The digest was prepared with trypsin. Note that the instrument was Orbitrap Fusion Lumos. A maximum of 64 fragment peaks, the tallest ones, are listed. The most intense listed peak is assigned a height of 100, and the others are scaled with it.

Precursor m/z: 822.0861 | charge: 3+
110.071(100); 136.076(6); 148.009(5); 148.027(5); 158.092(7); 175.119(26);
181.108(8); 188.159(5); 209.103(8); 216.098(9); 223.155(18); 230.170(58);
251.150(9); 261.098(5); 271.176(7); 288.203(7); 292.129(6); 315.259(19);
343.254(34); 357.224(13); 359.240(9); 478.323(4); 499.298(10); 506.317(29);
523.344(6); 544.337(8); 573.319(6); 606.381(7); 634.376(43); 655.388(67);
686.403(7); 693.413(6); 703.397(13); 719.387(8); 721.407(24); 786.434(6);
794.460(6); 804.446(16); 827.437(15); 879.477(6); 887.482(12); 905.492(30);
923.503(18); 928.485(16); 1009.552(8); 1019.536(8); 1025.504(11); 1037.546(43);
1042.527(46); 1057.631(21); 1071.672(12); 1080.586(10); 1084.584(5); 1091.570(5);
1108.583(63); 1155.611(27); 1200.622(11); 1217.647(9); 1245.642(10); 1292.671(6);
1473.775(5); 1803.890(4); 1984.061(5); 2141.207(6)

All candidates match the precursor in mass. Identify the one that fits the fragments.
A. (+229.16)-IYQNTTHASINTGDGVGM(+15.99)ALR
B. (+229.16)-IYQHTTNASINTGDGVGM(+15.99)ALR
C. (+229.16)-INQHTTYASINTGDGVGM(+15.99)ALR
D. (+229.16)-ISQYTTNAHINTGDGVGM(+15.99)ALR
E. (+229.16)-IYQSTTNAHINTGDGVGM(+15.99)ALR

Option E. The b and y ion matches total 8 for A, 8 for B, 6 for C, 10 for D and 12 for E.

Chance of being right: 99%
Fragment ions:
110.071  immonium H
136.076  immonium Y
158.092  y1-NH3
175.119  y1
181.108  int AH-CO
209.103  int AH
216.098  int QS
223.155  int HI-CO
230.170  cleaved tag
251.150  int HI
271.176  y2-NH3
288.203  y2
292.129  int YQ
315.259  a1
343.254  b1
359.240  y3
478.323  a2
499.298  y5-CH4SO
506.317  b2
606.381  a3
634.376  b3
655.388  y7-CH4SO
693.413  a4
703.397  b4-H2O
719.387  y7
721.407  b4
804.446  b5-H2O
827.437  y9-CH4SO
905.492  b6-H2O
923.503  b6
928.485  y10-CH4SO
1009.552  a7
1019.536  b7-H2O
1037.546  b7
1042.527  y11-CH4SO
1080.586  a8
1108.583  b8
1155.611  y12-CH4SO
1217.647  a9
1245.642  b9
1292.671  y13-CH4SO